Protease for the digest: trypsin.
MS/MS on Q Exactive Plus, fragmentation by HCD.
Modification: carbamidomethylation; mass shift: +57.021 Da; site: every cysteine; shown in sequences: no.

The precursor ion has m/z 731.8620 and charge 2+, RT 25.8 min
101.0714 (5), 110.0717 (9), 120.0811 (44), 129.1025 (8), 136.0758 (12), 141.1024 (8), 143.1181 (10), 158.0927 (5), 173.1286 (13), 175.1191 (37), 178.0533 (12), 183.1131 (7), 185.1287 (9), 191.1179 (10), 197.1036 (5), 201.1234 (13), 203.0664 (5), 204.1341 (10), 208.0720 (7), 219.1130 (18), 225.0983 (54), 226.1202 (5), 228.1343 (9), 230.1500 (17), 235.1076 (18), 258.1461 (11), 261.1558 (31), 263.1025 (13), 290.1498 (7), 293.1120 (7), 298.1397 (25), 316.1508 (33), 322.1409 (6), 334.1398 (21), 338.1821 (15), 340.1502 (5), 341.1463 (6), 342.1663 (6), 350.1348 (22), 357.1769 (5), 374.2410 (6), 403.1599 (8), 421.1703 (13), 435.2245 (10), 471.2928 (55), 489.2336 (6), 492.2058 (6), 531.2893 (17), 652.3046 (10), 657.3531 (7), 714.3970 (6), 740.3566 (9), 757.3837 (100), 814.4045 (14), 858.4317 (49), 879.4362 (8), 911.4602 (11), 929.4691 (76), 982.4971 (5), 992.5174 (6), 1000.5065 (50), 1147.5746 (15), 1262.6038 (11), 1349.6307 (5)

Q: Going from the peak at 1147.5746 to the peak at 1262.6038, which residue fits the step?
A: Taking the difference yields 115.0292, in agreement with aspartate (D), residue mass 115.0269.

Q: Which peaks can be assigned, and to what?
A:
ion	m/z
y1 +R	175.1191
y4 +NLE	531.2893
y6 +PE	757.3837
y7 +T	858.4317
y8 +A	929.4691
y9 +A	1000.5065
y10 +F	1147.5746
y11 +D	1262.6038
y12 +S	1349.6307
b2 +LS	201.1234
b3 +D	316.1508
y1-NH3	158.0927
y6-NH3	740.3566
y8-H2O	911.4602
y9-H2O	982.4971
b2-H2O	183.1131
b3-H2O	298.1397
a2	173.1286
int. FA-CO	191.1179
int. SD	203.0664
int. FA	219.1130
int. NL	228.1343
int. DF-CO	235.1076
int. DF	263.1025
int. FAA	290.1498
int. DFA	334.1398
int. PEN	341.1463
int. SDF	350.1348
int. ENL	357.1769
int. SDFA	421.1703
immonium F	120.0811

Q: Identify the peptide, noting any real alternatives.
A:
* LSDFAATPENLER	99%

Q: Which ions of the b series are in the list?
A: b2 and b3.